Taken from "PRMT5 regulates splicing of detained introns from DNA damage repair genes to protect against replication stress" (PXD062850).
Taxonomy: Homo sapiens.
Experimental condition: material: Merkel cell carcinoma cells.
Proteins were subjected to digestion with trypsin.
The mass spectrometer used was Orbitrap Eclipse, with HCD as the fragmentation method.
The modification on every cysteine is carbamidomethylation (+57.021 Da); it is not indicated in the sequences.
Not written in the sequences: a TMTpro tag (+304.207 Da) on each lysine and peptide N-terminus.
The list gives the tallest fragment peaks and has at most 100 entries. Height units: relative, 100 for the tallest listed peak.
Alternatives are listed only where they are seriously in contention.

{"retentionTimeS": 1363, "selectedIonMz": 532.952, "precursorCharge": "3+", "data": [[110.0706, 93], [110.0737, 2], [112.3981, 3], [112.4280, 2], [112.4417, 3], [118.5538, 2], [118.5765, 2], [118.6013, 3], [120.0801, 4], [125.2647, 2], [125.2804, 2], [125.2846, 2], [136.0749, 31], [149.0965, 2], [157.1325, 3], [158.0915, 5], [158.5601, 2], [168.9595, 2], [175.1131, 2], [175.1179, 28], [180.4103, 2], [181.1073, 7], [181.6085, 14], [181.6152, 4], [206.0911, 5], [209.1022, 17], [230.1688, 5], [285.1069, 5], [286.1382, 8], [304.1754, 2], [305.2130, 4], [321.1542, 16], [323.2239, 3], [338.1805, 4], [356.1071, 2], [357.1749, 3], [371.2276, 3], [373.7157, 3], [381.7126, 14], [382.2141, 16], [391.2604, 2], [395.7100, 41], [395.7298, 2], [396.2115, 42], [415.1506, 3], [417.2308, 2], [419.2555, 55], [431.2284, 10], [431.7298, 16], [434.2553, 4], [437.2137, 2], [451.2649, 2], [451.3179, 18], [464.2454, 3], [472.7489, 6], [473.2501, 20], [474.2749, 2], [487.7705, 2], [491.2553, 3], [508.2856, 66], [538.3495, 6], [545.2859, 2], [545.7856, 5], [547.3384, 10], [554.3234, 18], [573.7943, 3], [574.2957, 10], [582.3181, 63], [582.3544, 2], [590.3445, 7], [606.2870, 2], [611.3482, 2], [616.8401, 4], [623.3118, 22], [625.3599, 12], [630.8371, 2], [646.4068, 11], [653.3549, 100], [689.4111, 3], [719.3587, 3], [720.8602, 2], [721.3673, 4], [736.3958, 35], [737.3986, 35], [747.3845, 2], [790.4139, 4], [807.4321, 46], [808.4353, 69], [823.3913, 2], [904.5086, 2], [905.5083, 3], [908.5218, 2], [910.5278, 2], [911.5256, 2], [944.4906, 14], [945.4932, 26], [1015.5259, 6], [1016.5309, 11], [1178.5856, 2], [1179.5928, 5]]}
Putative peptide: NYAHALDGLYR
Reliability: firm, 99%
Modifications: only the fixed ones
Theoretical neutral mass: 1595.8381 Da
Share of listed intensity explained: 65%
Bonds covered: 10 of 10
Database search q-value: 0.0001
Stretches of unproven order: none
Peak identities:
- 653.3549: b3
- 110.0706: imm(H)
- 508.2856: y4
- 582.3181: b2
- 419.2555: b1
- 807.4321: y7
- 396.2115: b4++ isotope
- 395.7100: b4++
- 736.3958: y6
- 136.0749: imm(Y)
- 175.1179: y1
- 623.3118: y5
- 554.3234: a2
- 209.1022: internal AH
- 321.1542: y2-NH3
- 944.4906: y8
- 625.3599: a3
- 431.2284: b5++
- 286.1382: internal LDG
- 181.1073: internal AH-CO
- 472.7489: y8++
- 1015.5259: y9
- 158.0915: y1-NH3
- 305.2130: tag ion
- 338.1805: y2
- 790.4139: b4
- 357.1749: internal ALDG
- 573.7943: b8++
- 491.2553: y4-NH3
- 391.2604: a1
- 451.2649: y3
- 606.2870: y5-NH3
- 437.2137: internal HALD
- 545.2859: b7++
- 1178.5856: y10
- 487.7705: b6++